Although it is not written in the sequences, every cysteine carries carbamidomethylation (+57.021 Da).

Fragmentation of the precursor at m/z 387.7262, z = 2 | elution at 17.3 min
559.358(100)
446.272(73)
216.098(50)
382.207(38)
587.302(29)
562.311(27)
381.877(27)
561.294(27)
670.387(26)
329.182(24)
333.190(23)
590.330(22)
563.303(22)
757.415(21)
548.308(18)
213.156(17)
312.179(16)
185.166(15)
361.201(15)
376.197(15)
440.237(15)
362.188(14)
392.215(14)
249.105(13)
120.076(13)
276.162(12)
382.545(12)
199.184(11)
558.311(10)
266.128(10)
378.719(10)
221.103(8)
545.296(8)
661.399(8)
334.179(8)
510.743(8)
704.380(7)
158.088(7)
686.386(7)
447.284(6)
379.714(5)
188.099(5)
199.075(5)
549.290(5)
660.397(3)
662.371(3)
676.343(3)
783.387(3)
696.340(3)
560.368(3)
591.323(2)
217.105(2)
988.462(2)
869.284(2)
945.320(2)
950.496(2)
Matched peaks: y3 = 333.190, y4 = 446.272, y5 = 559.358, b2 = 216.098, b3 = 329.182, y6-NH3 = 670.387, precursor-H2O++ = 378.719, b2 isotope = 217.105, y5 isotope = 560.368
Sequence: SQLLTGR, probability 60%

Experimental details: The proteins had been digested by trypsin.